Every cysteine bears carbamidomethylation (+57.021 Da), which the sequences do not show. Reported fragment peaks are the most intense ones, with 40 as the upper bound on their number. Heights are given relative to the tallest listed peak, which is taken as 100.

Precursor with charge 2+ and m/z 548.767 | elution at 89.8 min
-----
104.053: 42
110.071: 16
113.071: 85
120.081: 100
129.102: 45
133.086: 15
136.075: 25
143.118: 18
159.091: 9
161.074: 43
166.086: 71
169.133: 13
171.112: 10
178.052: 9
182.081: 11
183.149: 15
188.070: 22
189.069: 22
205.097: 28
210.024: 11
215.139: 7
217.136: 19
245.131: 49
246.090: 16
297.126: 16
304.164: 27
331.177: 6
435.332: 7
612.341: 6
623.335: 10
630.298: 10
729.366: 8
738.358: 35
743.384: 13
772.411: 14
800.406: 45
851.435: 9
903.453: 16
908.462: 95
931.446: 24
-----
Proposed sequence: GMGIDRVAMF - 99%
PTMs: none | Matched intensity: 58% | Bonds covered: 8 of 9 | From protein: Lysine--tRNA ligase (KARS1, Q15046) | Protein positions: 548-557 | Organism: Homo sapiens | Stretches of unproven order: G1-M2
Peak annotations:
-----
104.053: 42 (M immonium)
110.071: 16 (none)
113.071: 85 (none)
120.081: 100 (F immonium)
129.102: 45 (none)
133.086: 15 (none)
136.075: 25 (none)
143.118: 18 (int. GI-CO)
159.091: 9 (none)
161.074: 43 (a2)
166.086: 71 (y1)
169.133: 13 (none)
171.112: 10 (int. GI)
178.052: 9 (none)
182.081: 11 (none)
183.149: 15 (none)
188.070: 22 (none)
189.069: 22 (b2)
205.097: 28 (none)
210.024: 11 (none)
215.139: 7 (none)
217.136: 19 (none)
245.131: 49 (none)
246.090: 16 (b3)
297.126: 16 (y2)
304.164: 27 (none)
331.177: 6 (none)
435.332: 7 (none)
612.341: 6 (none)
623.335: 10 (y5)
630.298: 10 (b6)
729.366: 8 (b7)
738.358: 35 (y6)
743.384: 13 (none)
772.411: 14 (a8)
800.406: 45 (b8)
851.435: 9 (y7)
903.453: 16 (a9)
908.462: 95 (y8)
931.446: 24 (b9)
-----

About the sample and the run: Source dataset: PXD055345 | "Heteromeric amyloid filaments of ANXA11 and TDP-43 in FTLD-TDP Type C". Taxon: Homo sapiens. Conditions of this sample: material: prefrontal cortex, sarkosyl-insoluble filament extract; clinical group: FTLD-TDP type C; extract: sarkosyl-insoluble, chymotrypsin digest; fraction: 1. Digested with chymotrypsin. Mass spectrometer Q Exactive Plus, fragmentation HCD.